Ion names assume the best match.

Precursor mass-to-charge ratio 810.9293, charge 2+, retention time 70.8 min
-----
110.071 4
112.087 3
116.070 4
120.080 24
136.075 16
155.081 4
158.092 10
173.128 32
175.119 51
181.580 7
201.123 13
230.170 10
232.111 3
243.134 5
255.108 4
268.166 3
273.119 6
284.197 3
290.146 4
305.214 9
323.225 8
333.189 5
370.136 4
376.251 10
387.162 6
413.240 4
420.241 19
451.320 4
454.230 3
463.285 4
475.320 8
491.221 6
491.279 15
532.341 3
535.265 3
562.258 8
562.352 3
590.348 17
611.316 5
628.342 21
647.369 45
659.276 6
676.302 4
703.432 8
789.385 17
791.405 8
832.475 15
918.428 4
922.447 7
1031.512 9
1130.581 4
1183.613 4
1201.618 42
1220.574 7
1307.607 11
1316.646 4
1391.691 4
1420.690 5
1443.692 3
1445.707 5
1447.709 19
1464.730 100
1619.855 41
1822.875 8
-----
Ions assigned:
ion	m/z
y1 +R	175.119
y2 +D	290.146
y4 +SN	491.221
y5 +A	562.258
y6 +N	676.302
y7 +L	789.385
y8 +E	918.428
y9 +L	1031.512
y10 +V	1130.581
y11 +A	1201.618
b1 +[+304.2071]-D	420.241
b2 +A	491.279
b3 +V	590.348
b4 +L	703.432
b5 +E	832.475
y1-NH3	158.092
y2-NH3	273.119
y3-NH3	387.162
y6-NH3	659.276
y11-H2O	1183.613
a2	463.285
a3	562.352
AVL internal	284.197
AVLE internal	413.240
immonium R-NH3	112.087
cleaved tag	305.214
Putative peptide: [+304.2071]-DAVLELNASNDR
Confidence in the match: 0.99
Precursor error: +0.1 ppm
Share of listed intensity explained: 37%
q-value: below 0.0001
Protein match: Replication factor C subunit 2 (Rfc2, Q9WUK4)
Location: 95-106
Neutral mass: 1619.844 Da
Order taken from the database: S9-N10

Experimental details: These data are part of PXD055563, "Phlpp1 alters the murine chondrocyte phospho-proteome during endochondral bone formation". Species: Mus musculus. Conditions of this sample: material: chondrocytes; extract: total protein (unenriched); fraction: 05. The digestion used trypsin. Instrument = Orbitrap Fusion Lumos.